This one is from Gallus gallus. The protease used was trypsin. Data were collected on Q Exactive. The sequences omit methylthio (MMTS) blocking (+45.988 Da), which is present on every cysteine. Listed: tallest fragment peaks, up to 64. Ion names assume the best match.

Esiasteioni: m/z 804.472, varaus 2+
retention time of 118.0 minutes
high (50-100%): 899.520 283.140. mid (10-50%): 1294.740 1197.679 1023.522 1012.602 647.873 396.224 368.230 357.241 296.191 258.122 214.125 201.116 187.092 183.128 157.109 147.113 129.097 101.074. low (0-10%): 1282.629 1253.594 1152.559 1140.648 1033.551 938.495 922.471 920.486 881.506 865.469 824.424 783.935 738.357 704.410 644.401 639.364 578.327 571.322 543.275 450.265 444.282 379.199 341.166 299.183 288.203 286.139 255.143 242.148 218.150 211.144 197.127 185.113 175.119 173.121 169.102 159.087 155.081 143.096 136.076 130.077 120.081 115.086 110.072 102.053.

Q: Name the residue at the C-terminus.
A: Lysine, symbol K.

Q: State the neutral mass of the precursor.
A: First m/z − 1.00728, then × 2: 1606.929 Da.

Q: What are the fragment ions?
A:
- y9, 899.520
- internal PGQ, 283.140
- y13 2+, 647.873
- y13, 1294.740
- internal LPGQ, 396.224
- y10, 1012.602
- y12, 1197.679
- y1, 147.113
- b3-H2O, 296.191
- y4, 444.282
- y14 2+, 704.410
- y13-NH3 2+, 639.364
- y6, 644.401
- y9-H2O, 881.506
- b6-H2O, 578.327
- b11-H2O, 1033.551
- internal PSASLS, 543.275
- y11, 1140.648
- y9 2+, 450.265

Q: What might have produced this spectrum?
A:
* ISLPGQLPSASLSPLK: 0.99

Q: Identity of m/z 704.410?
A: m/z 704.410 is y14 2+: the last 14 residues (LPGQLPSASLSPLK), charge 2+.